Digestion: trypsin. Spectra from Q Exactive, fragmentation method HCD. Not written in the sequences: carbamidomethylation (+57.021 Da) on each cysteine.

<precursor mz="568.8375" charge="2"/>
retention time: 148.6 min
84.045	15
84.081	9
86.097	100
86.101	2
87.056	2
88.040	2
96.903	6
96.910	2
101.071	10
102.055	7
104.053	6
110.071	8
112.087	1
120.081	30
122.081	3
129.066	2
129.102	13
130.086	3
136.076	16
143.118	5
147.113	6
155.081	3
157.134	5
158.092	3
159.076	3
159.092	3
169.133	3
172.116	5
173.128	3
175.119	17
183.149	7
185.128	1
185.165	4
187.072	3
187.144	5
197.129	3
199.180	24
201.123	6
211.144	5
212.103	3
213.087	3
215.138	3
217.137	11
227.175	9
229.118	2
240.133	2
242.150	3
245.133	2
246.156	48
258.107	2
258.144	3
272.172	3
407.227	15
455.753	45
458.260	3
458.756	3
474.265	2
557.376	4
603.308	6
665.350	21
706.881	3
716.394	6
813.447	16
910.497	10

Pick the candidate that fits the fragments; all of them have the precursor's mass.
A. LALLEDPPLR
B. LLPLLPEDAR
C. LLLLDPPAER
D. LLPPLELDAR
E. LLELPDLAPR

LLPPLELDAR, choice D. Ion types: b and y; matched: 2 for A, 7 for B, 4 for C, 10 for D and 5 for E.

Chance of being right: 99%
Ions assigned: immonium E-18 = 84.045; immonium L/I = 86.097; immonium D = 88.040; immonium E = 102.055; immonium R-17 = 112.087; y1-17 = 158.092; int DA-28 = 159.076; y1 = 175.119; int LP-28 = 183.149; int DA = 187.072; a2 = 199.180; int LD-28 = 201.123; int LP = 211.144; b2 = 227.175; int LD = 229.118; y2 = 246.156; y7^2 = 407.227; y8^2 = 455.753; y4 = 474.265; y5 = 603.308; int PPLELD = 665.350; y6 = 716.394; y7 = 813.447; y8 = 910.497